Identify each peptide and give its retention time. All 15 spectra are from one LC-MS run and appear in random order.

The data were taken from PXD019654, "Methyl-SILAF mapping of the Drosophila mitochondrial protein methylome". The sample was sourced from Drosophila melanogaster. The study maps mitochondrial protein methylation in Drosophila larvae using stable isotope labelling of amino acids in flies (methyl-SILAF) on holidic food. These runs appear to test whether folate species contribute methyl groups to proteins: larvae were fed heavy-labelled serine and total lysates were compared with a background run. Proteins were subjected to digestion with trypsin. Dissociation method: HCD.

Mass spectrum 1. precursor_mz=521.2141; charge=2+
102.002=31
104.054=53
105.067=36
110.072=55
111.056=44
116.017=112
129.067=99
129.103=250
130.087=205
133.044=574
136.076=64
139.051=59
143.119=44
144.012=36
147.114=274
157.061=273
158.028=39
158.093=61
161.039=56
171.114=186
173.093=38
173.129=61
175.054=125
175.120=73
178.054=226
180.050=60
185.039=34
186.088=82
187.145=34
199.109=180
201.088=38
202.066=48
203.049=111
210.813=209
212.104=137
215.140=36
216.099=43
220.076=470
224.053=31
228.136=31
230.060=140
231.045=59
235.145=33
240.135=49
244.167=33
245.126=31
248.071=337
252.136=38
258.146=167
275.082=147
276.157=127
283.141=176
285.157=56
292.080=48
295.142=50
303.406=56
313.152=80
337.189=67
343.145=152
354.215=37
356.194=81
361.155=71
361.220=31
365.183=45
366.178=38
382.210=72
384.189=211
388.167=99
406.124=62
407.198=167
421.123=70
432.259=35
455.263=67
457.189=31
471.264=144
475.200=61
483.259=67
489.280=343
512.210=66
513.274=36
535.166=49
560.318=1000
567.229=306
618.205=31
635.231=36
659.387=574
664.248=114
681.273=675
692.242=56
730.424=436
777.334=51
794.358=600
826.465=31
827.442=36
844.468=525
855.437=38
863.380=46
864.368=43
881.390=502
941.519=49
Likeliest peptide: C[Carbamidomethyl]SLNC[Carbamidomethyl]MEK (confidence 99%)
Peak assignments: y5+ (681.273); y6+ (794.358); a1+ (133.044); y7+ (881.390); a2+ (220.076); b2+ (248.071); y4+ (567.229); y1+ (147.114); y1-H2O+ (129.103); y1-NH3+ (130.087); y2-H2O+ (258.146); y3+ (407.198); b3-H2O+ (343.145); b2-H2O+ (230.060); y2+ (276.157); y5-NH3+ (664.248); internal LNC[Carbamidomethyl] (388.167); b3+ (361.155); internal C[Carbamidomethyl]ME (421.123); p-H2O++ (512.210); internal NC[Carbamidomethyl]M (406.124); b4+ (475.200); Imm-M (104.054); y6-NH3+ (777.334); internal NC[Carbamidomethyl]ME (535.166); y7-H2O+ (863.380); y7-NH3+ (864.368); b5+ (635.231); b5-NH3+ (618.205); b4-H2O+ (457.189)
Probably mixed in: TPNAVAGAVSR/2 at m/z 521.79, with y1+ (175.120); b2+ (199.109); b3+ (313.152); y3+ (361.220); b4+ (384.189); y4+ (432.259); b5+ (483.259); y5+ (489.280); y6+ (560.318); y7+ (659.387); y8+ (730.424); y9+ (844.468); y10+ (941.519)
RT: 56.3 min

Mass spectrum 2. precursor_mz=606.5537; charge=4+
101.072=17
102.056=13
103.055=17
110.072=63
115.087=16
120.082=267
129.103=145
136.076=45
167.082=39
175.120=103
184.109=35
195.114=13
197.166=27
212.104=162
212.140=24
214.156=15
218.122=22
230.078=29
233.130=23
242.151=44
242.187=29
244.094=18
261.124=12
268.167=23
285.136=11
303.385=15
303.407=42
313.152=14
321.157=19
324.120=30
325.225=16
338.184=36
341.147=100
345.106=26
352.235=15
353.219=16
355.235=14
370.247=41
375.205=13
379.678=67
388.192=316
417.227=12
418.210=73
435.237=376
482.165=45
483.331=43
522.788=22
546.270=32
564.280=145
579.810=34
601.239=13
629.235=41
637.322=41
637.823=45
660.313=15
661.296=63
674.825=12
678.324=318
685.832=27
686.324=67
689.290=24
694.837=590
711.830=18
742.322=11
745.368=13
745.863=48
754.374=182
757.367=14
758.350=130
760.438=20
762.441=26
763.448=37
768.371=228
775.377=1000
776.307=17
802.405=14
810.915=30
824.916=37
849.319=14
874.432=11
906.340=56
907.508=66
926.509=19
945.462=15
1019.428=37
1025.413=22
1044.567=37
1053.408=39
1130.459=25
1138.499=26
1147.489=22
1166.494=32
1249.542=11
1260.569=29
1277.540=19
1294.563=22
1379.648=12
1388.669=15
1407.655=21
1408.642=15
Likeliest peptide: KLQLGGYFHNDDFIPNEPYR (confidence 99%)
Peak assignments: y6+ (775.377); b12++ (694.837); y3+ (435.237); y5+ (678.324); y6++ (388.192); Imm-F (120.082); b13++ (768.371); internal PN (212.104); y4+ (564.280); y6-NH3+ (758.350); y1+ (175.120); internal PNE (341.147); y3-NH3+ (418.210); b12-NH3++ (686.324); y6-NH3++ (379.678); b8+ (907.508); Imm-H (110.072); y5-NH3+ (661.296); internal HNDD (482.165); Imm-Y (136.076); b11++ M+1 (637.823); internal LQ (242.151); b4+ (483.331); b3+ (370.247); b11++ (637.322); b9+ (1044.567); b14++ (824.916); y2+ (338.184); internal PN-CO (184.109); b10++ (579.810); y4-H2O+ (546.270); internal ND (230.078); b2+ (242.187); b12-H2O++ (685.832); internal NDD (345.106); internal PY-CO (233.130); b9++ (522.788); y3++ (218.122); b7+ (760.438); y2-NH3+ (321.157); internal NE (244.094); Imm-Q (101.072); b3-NH3+ (353.219); y5-H2O+ (660.313); b3-H2O+ (352.235); internal LQ-CO (214.156); b12+ (1388.669); internal LQL (355.235); y6-H2O+ (757.367); Imm-E (102.056); y3-H2O+ (417.227); internal PY (261.124); internal FH (285.136)
RT: 114.6 min

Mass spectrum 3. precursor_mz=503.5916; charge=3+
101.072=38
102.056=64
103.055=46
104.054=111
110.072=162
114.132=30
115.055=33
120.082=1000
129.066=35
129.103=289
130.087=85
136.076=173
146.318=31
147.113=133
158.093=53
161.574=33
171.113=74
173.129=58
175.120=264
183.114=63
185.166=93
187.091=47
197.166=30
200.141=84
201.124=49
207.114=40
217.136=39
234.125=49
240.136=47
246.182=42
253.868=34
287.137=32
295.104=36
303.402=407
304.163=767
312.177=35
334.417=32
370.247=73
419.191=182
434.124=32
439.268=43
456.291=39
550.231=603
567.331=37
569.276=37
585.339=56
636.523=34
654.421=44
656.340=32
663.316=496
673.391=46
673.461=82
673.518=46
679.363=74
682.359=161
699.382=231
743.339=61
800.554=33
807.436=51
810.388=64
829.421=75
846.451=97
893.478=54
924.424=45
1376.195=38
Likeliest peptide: KQLSQNFLMDER (confidence 99%)
Peak assignments: Imm-F (120.082); y2+ (304.163); y4+ (550.231); y5+ (663.316); y1+ (175.120); b6+ (699.382); y3+ (419.191); b6-NH3+ (682.359); Imm-M (104.054); b7+ (846.451); b7-NH3+ (829.421); b3+ (370.247); y6+ (810.388); Imm-E (102.056); internal LS-H2O (183.114); internal LS-CO (173.129); b5+ (585.339); y1-NH3+ (158.093); internal LS (201.124); b2-NH3+ (240.136); y7+ (924.424); b4-H2O+ (439.268); Imm-Q (101.072); b5-H2O+ (567.331); y2-NH3+ (287.137)
RT: 86.6 min

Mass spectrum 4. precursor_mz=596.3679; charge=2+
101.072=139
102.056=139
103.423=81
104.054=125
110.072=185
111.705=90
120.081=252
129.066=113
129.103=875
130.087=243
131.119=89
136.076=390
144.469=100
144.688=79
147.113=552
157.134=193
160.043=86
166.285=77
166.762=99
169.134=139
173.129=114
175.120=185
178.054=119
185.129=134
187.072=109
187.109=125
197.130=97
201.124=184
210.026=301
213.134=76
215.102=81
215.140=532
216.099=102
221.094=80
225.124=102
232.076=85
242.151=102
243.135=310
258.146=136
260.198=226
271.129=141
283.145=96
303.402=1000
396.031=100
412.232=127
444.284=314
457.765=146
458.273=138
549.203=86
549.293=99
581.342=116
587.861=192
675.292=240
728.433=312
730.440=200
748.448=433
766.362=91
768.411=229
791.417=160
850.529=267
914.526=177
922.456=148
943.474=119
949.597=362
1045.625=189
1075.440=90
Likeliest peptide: EIVLRHPSLK (confidence 99%)
Peak assignments: y1-H2O+ (129.103); y1+ (147.113); a2+ (215.140); b6+ (748.448); y8+ (949.597); y4+ (444.284); b2+ (243.135); y7+ (850.529); y1-NH3+ (130.087); y2+ (260.198); b6-H2O+ (730.440); b9+ (1045.625); Imm-H (110.072); b8-H2O+ (914.526); b8-H2O++ (457.765); a1+ (102.056); y5+ (581.342); b2-H2O+ (225.124)
RT: 70.0 min

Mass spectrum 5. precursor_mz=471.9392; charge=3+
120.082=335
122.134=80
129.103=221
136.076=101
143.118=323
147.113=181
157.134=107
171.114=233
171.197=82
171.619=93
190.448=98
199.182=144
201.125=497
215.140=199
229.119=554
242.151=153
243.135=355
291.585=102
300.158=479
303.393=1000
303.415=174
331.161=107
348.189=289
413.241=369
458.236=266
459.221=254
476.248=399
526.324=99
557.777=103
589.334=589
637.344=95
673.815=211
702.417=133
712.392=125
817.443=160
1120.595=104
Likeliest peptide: AVEILADIIQNSK (confidence 99%)
Peak assignments: y5+ (589.334); internal VE (229.119); internal VE-CO (201.125); b3+ (300.158); y4+ (476.248); b4+ (413.241); internal EI (243.135); a2+ (143.118); y3+ (348.189); y4-H2O+ (458.236); y4-NH3+ (459.221); b2+ (171.114); y1-H2O+ (129.103); internal EI-CO (215.140); y1+ (147.113); y7+ (817.443); internal IQ (242.151); y6+ (702.417); b7+ (712.392); y3-NH3+ (331.161); b5+ (526.324)
RT: 130.7 min

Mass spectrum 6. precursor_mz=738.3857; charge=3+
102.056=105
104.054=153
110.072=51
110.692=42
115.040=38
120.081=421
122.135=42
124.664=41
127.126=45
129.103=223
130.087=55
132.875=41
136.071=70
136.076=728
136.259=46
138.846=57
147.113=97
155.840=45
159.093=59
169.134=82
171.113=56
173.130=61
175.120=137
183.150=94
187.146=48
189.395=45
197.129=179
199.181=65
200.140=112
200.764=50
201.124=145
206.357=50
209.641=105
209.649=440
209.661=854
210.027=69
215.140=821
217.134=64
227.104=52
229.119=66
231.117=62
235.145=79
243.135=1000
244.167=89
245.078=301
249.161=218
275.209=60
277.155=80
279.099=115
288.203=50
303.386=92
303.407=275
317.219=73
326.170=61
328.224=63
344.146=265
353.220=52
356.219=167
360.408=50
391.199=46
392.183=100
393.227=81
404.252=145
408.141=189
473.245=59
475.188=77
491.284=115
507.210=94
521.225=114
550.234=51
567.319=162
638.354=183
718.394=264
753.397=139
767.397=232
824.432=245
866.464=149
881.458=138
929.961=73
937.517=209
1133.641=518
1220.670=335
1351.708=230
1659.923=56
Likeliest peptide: LELYDEVMSPVIAWYEKK (confidence 90%)
Peak assignments: b2+ (243.135); a2+ (215.140); Imm-Y (136.076); y9+ (1133.641); y10+ (1220.670); internal DEV (344.146); y6+ (824.432); y11+ (1351.708); y1-H2O+ (129.103); y7+ (937.517); internal YDE (408.141); b3+ (356.219); y4+ (567.319); Imm-M (104.054); y3+ (404.252); y5+ (753.397); internal ELYD (521.225); Imm-E (102.056); internal LYD (392.183); y1+ (147.113); internal YDEV (507.210); internal DEVM (475.188); a3+ (328.224); y2+ (275.209); Imm-W (159.093); y1-NH3+ (130.087); internal AWYE (550.234)
RT: 140.1 min

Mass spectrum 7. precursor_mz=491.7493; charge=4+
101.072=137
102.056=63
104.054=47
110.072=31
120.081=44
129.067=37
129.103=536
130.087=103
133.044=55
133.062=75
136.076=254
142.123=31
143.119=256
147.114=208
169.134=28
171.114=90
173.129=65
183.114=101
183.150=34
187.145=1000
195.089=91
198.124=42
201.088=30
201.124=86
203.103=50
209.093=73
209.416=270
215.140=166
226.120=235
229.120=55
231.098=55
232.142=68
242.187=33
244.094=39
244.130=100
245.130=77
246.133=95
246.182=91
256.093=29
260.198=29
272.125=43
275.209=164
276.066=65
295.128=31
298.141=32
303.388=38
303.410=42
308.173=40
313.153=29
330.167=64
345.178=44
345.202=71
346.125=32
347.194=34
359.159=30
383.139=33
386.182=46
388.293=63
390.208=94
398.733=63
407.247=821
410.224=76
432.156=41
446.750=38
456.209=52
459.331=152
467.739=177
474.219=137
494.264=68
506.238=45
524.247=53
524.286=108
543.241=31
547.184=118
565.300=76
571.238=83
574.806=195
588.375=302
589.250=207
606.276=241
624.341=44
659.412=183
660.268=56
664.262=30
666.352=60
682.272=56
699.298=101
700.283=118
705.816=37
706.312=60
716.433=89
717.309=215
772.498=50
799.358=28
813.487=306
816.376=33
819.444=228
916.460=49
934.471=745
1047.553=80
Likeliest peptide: DKTEDQVTIDC[Carbamidomethyl]AEAIKK (confidence 99%)
Peak assignments: y8+ (934.471); y1-H2O+ (129.103); y5+ (588.375); b2-H2O+ (226.120); y7+ (819.444); b6+ (717.309); y1+ (147.114); b5+ (589.250); y10++ (574.806); y6+ (659.412); y8++ (467.739); y2+ (275.209); y4+ (459.331); b4+ (474.219); Imm-Q (101.072); b6-NH3+ (700.283); y9++ (524.286); y1-NH3+ (130.087); b6-H2O+ (699.298); b2+ (244.130); b5-H2O+ (571.238); y9+ (1047.553); y7++ (410.224); internal TID (330.167); Imm-E (102.056); y3+ (388.293); Imm-C(cam) (133.044); b4-H2O+ (456.209); y8-H2O+ (916.460); b3+ (345.178); y11++ (624.341); internal AEA (272.125); internal C[Carbamidomethyl]AEA (432.156); b7+ (816.376); internal TED (346.125); b5++ (295.128); b6++ (359.159); b7-NH3+ (799.358)
RT: 74.2 min

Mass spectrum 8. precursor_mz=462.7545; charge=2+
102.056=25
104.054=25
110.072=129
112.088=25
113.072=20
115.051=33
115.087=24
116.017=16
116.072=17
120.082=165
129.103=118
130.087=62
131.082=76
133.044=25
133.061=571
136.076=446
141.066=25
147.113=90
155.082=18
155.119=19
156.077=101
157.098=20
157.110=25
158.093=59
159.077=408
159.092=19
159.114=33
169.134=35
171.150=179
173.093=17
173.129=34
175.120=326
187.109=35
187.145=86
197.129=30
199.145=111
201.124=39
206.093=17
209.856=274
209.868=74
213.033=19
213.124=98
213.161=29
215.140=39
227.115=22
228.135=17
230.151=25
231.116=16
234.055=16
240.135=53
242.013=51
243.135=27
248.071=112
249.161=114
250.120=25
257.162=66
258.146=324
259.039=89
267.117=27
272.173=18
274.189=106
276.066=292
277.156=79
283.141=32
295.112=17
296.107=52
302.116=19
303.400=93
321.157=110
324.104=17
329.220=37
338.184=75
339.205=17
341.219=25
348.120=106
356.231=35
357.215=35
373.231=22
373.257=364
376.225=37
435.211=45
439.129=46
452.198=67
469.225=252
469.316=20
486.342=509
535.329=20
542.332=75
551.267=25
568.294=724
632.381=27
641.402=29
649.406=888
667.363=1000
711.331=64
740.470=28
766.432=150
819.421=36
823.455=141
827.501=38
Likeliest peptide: TGVVVMYR (confidence 99%)
Peak assignments: y5+ (667.363); y4+ (568.294); Imm-Y (136.076); b2+ (159.077); y1+ (175.120); b3+ (258.146); y3+ (469.225); internal VV-CO (171.150); y6+ (766.432); y7+ (823.455); internal GV-CO (129.103); internal VV (199.145); y2-NH3+ (321.157); a2+ (131.082); y2+ (338.184); y3-NH3+ (452.198); y1-NH3+ (158.093); b3-H2O+ (240.135); a4+ (329.220); b4+ (357.215); internal MY-CO (267.117); Imm-R-NH3 (112.088); y1-H2O+ (157.110); Imm-M (104.054); b2-H2O+ (141.066); a3+ (230.151); y4-NH3+ (551.267); internal GV (157.098); b4-H2O+ (339.205); internal MY (295.112); internal VM (231.116)
RT: 76.1 min

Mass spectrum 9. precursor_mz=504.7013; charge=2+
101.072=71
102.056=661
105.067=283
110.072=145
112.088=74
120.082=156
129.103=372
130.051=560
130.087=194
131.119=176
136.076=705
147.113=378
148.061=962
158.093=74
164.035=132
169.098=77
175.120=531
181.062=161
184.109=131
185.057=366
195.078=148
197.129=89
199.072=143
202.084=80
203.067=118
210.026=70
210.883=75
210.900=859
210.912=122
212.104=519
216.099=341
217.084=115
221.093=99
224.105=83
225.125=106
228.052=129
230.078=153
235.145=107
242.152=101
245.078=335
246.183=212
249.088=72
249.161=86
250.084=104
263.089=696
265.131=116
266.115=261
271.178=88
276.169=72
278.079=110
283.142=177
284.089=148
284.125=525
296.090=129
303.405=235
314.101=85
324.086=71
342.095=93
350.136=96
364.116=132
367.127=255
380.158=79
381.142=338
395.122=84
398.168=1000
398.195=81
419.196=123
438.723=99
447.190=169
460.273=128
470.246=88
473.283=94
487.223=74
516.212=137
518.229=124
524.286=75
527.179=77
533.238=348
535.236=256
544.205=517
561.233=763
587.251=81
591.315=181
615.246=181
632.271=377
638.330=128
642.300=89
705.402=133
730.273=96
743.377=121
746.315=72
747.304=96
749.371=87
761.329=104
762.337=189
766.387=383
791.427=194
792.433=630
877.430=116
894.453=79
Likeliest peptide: NPADYANDE (confidence 99%)
Peak assignments: b4+ (398.168); y1+ (148.061); b5+ (561.233); Imm-Y (136.076); y2+ (263.089); Imm-E (102.056); y1-H2O+ (130.051); internal PAD (284.125); b2+ (212.104); b5-NH3+ (544.205); b6+ (632.271); a5+ (533.238); b4-NH3+ (381.142); y2-H2O+ (245.078); b3-NH3+ (266.115); b6-NH3+ (615.246); b3+ (283.142); internal PADY (447.190); b2-NH3+ (195.078); a2+ (184.109); internal PADYA (518.229); b3-H2O+ (265.131); internal ADY (350.136); b4-H2O+ (380.158); b7+ (746.315)
RT: 54.5 min

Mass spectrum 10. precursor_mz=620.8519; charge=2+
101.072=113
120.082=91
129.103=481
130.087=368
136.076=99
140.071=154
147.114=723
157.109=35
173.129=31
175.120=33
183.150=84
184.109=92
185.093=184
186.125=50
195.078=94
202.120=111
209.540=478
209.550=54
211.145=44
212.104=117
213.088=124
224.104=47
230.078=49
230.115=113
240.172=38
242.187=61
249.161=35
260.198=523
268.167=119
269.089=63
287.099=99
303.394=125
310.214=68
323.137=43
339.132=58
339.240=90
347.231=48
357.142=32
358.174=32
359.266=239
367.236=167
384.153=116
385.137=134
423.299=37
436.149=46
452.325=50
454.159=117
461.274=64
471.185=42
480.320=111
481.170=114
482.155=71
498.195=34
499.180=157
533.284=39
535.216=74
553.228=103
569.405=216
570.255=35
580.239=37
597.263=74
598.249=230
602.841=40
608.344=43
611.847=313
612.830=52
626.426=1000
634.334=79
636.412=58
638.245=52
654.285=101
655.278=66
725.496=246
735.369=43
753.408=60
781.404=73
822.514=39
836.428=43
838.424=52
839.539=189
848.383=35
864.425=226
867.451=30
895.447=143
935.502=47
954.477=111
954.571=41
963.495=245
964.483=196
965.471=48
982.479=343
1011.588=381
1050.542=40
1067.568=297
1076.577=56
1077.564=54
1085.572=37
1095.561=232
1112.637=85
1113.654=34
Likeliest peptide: QTGDNVGPIVIK (confidence 99%)
Peak assignments: y6+ (626.426); y1+ (147.114); y2+ (260.198); y1-H2O+ (129.103); y10+ (1011.588); y1-NH3+ (130.087); p-H2O++ (611.847); y7+ (725.496); b10-H2O+ (963.495); y3+ (359.266); b6-NH3+ (598.249); b9-H2O+ (864.425); y5+ (569.405); b10-NH3+ (964.483); y8+ (839.539); internal VGPI (367.236); b5-NH3+ (499.180); b4-NH3+ (385.137); b2-NH3+ (213.088); internal GPI (268.167); b2-H2O+ (212.104); b4-H2O+ (384.153); a1+ (101.072); b2+ (230.115); a2+ (202.120); b7-H2O+ (654.285); internal GDN (287.099); y11+ (1112.637); internal PI-CO (183.150); b6-H2O+ (597.263); internal PIV (310.214); b7-NH3+ (655.278); y2-H2O+ (242.187); b11-H2O+ (1076.577); b11-NH3+ (1077.564); internal DN (230.078); internal PI (211.145); y9+ (954.571); y8-NH3+ (822.514); internal PIVI (423.299); b5-H2O+ (498.195)
RT: 85.7 min

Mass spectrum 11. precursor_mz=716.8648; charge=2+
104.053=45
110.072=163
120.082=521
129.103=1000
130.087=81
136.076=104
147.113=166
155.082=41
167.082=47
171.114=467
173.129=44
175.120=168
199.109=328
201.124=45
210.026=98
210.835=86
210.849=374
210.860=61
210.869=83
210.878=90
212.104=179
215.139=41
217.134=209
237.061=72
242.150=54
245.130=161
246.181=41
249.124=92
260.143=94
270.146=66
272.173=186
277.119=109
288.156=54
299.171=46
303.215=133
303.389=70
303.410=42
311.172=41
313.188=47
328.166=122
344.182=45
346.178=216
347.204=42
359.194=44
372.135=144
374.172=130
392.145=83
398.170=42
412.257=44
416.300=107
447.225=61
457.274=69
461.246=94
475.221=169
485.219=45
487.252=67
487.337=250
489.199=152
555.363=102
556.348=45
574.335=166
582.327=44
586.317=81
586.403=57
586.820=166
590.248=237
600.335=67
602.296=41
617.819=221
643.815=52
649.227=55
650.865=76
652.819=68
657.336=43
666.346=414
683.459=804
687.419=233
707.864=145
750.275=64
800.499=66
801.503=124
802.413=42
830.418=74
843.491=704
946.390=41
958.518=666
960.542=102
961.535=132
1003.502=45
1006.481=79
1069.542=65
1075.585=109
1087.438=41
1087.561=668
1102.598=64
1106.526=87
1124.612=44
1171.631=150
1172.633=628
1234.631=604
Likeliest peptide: TPFEDC[Carbamidomethyl]PVALRK (confidence 90%)
Peak assignments: y1-H2O+ (129.103); y6+ (683.459); y7+ (843.491); y9+ (1087.561); y8+ (958.518); y10+ (1234.631); Imm-F (120.082); a2+ (171.114); y11++ (666.346); b2+ (199.109); y4+ (487.337); b5+ (590.248); y10++ (617.819); b3+ (346.178); internal PF-CO (217.134); b4+ (475.221); y1+ (147.113); internal PF (245.130); internal PFED (489.199); p-H2O++ (707.864); y2+ (303.215); internal PFE (374.172); b3-H2O+ (328.166); internal FE (277.119); y3+ (416.300); internal FE-CO (249.124); internal FED (392.145); y1-NH3+ (130.087); y9-H2O+ (1069.542); b6+ (750.275); a4+ (447.225); y5+ (586.403); internal PFEDC[Carbamidomethyl] (649.227); b11++ (643.815); y11-H2O++ (657.336)
Probably mixed in: MKPNC[Carbamidomethyl]ILINTAR/2 at m/z 715.89, with y1+ (175.120); b2+ (260.143); y3+ (347.204); y4+ (461.246); y5+ (574.335); y6+ (687.419); y7+ (800.499); y10+ (1171.631)
RT: 79.9 min

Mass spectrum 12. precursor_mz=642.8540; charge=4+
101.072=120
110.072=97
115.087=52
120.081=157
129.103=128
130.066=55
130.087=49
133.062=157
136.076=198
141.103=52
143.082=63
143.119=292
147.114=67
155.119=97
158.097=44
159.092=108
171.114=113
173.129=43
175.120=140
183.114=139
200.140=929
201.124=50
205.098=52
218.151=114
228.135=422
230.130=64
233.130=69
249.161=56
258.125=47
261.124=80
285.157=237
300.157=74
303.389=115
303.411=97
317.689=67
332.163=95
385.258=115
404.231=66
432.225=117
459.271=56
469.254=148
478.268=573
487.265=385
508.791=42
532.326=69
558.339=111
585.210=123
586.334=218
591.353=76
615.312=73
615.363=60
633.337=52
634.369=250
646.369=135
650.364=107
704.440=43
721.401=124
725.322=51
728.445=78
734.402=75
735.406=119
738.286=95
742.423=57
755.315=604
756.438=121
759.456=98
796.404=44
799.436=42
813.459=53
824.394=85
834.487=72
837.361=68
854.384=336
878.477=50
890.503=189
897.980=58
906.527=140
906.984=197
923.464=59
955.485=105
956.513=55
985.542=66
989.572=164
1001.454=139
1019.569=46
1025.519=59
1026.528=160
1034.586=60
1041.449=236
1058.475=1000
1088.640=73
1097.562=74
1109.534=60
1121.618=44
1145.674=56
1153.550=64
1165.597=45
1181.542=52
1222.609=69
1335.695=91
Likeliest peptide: RAASTVGLGGTDLSGHVVGELLPYAK (confidence 99%)
Peak assignments: y2-H2O+ (200.140); y4+ (478.268); internal GLG (228.135); b5+ (487.265); b6-NH3++ (285.157); b6+ (586.334); Imm-Y (136.076); y18++ (906.984); y8+ (890.503); y9+ (989.572); b5-H2O+ (469.254); y1-H2O+ (129.103); b8+ (756.438); y2+ (218.151); a6+ (558.339); Imm-H (110.072); internal PYA (332.163); a8+ (728.445); y5+ (591.353); internal GEL (300.157); y10+ (1088.640); y1+ (147.114); y18-H2O++ (897.980); a5+ (459.271); b9+ (813.459); y17++ (878.477); y2-NH3+ (201.124); y1-NH3+ (130.087); y6+ (704.440); y15++ (799.436)
RT: 121.0 min

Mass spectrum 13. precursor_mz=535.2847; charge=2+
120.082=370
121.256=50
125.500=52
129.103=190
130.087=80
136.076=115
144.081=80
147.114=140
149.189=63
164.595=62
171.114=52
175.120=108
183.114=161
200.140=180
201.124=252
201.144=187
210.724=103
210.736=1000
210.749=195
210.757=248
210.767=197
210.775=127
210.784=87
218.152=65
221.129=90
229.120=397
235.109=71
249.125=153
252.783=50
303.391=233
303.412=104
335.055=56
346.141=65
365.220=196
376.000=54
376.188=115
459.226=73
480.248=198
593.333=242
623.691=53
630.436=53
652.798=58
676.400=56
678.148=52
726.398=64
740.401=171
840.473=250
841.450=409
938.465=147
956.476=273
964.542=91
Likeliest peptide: IDTFLDFAK (confidence 99%)
Peak assignments: y7+ (841.450); b2+ (229.120); Imm-F (120.082); y8+ (956.476); a2+ (201.124); y5+ (593.333); y4+ (480.248); y3+ (365.220); y1-H2O+ (129.103); y2-H2O+ (200.140); y6+ (740.401); y8-H2O+ (938.465); y1+ (147.114); internal FLD (376.188); y1-NH3+ (130.087); b4-H2O+ (459.226); y2+ (218.152)
RT: 120.4 min

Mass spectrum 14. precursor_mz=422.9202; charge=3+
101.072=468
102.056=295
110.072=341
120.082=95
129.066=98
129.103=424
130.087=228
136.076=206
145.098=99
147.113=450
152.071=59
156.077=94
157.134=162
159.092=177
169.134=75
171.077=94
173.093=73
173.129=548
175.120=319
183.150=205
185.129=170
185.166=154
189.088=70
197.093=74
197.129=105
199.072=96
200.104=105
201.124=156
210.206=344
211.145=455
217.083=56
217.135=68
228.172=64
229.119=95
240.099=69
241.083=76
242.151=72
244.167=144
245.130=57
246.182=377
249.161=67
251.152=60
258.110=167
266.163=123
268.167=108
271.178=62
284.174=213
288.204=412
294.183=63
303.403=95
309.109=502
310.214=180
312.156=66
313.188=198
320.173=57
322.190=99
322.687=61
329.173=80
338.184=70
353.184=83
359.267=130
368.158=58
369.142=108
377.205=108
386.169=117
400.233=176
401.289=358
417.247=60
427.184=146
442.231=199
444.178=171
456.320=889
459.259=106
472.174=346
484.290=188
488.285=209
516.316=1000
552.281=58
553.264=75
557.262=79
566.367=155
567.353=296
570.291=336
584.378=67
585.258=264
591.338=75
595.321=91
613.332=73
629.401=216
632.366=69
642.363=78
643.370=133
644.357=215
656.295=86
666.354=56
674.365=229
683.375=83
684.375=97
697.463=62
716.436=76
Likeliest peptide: LAQEQIQPLVK (confidence 99%)
Peak assignments: y4+ (456.320); Imm-Q (101.072); y1+ (147.113); y1-H2O+ (129.103); y2+ (246.182); b5+ (570.291); y5-NH3+ (567.353); Imm-E (102.056); y1-NH3+ (130.087); b4+ (442.231); b3+ (313.188); internal PLV (310.214); b2+ (185.129); a2+ (157.134); y3+ (359.267); internal QEQ (386.169); b6+ (683.375); b5-NH3+ (553.264); y5+ (584.378); y2-H2O+ (228.172); y6+ (697.463); p-NH3+++ (417.247); b5-H2O+ (552.281); internal QEQ-H2O (368.158); b6-NH3+ (666.354)
RT: 81.8 min

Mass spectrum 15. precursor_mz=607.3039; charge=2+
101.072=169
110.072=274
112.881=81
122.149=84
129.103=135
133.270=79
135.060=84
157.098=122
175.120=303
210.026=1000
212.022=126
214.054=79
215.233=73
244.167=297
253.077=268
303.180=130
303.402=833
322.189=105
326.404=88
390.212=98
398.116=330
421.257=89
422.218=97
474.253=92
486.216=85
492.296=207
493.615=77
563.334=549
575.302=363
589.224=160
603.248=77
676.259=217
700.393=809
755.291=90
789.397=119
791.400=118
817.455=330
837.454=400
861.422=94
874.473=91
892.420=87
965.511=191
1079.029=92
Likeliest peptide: TM[Oxidation]QHHAAVFR (confidence 99%)
Peak assignments: y6+ (700.393); y5+ (563.334); y7+ (837.454); p-CH4SO++ (575.302); y1+ (175.120); Imm-H (110.072); y4+ (492.296); y8+ (965.511); Imm-Q (101.072); y2+ (322.189); y3+ (421.257); b8+ (892.420)
RT: 42.2 min